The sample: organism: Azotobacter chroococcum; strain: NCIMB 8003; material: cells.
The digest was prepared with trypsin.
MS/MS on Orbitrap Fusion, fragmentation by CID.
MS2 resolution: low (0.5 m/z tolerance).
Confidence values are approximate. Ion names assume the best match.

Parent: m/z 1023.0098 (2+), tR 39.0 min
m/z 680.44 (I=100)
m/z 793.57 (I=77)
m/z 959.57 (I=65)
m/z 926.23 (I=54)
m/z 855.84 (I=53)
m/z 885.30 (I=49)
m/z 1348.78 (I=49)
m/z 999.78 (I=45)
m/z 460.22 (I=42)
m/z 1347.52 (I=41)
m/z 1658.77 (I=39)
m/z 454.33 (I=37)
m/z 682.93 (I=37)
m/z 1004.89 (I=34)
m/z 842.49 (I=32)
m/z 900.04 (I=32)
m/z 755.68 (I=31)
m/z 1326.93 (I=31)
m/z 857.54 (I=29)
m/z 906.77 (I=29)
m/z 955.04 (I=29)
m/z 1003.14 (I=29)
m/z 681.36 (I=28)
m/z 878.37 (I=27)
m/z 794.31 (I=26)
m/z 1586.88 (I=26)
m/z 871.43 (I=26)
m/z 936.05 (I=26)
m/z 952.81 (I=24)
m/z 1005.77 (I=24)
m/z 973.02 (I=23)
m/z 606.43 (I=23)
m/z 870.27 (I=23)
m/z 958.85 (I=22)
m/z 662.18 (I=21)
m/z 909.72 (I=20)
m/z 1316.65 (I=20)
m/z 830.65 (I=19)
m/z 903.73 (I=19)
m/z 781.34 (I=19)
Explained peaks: 454.33: y4, 680.44: y6 +PE, 781.34: y7 +T, 1316.65: y12, 793.57: y14^2+ +LR, 460.22: b4, 830.65: b7 +LRT, 959.57: b8 +E, 906.77: b16^2+ or y16-18^2+, 681.36: y6 M+1
Suggested sequence: SKEDLRTEFGTTPEGYSK (prob. 90%)
Modifications: none; Chemical formula: C88H137N23O33; Theoretical neutral mass: 2043.9749 Da; Mass error: +14.7 ppm; Matched intensity: 31%; Bonds covered: 7 of 17; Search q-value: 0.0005; Precursor neutral mass: 2044.005 Da